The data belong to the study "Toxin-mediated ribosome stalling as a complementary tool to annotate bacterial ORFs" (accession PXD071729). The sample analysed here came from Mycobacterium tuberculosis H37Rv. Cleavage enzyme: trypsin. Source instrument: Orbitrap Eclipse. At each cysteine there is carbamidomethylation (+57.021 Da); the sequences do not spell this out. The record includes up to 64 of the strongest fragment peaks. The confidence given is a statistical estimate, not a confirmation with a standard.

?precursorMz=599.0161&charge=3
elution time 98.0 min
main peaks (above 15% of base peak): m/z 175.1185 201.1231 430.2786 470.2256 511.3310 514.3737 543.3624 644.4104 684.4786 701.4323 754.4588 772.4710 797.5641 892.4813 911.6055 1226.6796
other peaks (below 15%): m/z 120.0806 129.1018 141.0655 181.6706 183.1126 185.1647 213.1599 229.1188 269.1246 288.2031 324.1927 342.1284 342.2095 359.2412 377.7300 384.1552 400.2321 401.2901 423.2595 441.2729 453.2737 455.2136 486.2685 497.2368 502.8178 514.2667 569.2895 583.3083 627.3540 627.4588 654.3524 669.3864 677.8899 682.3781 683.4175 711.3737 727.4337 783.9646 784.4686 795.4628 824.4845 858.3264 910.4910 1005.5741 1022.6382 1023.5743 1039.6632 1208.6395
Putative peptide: EVLVKPDELAGTLAAIR
Match confidence: 0.99
PTMs: none
Chemical formula: C80H139N21O25
Share of listed intensity explained: 51%
Backbone bonds with an ion: 12 of 16
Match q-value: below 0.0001
Species: Mycobacterium tuberculosis
Order not shown by the fragments: E1-V2, L3-V4, P6-E8
Annotation: 701.43 = y7, 430.28 = y4, 772.47 = y8, 201.12 = a2, 543.36 = y5, 892.48 = b8-H2O, 175.12 = y1, 1226.68 = y12, 754.46 = y8-H2O, 644.41 = y6, 470.23 = int. KPDE, 288.20 = y2, 359.24 = y3, 185.16 = int. VL-CO, 683.42 = y7-H2O, 910.49 = b8, 229.12 = b2, 677.89 = y13(2+), 784.47 = y15(2+) M+1, 342.13 = int. PDE, 1023.57 = b9, 455.21 = int. PDEL, 423.26 = b4-H2O, 324.19 = b3-H2O, 783.96 = y15(2+), 213.16 = int. VL, 377.73 = y8-H2O(2+), 441.27 = b4
Apparently also in the isolation window: GTQNLGLLILR, 2+, precursor 599.37. Ions: 401.29 = y3, 514.27 = b5, 514.37 = y4, 627.46 = y5, 684.48 = y6, 797.56 = y7, 911.61 = y8, 1039.66 = y9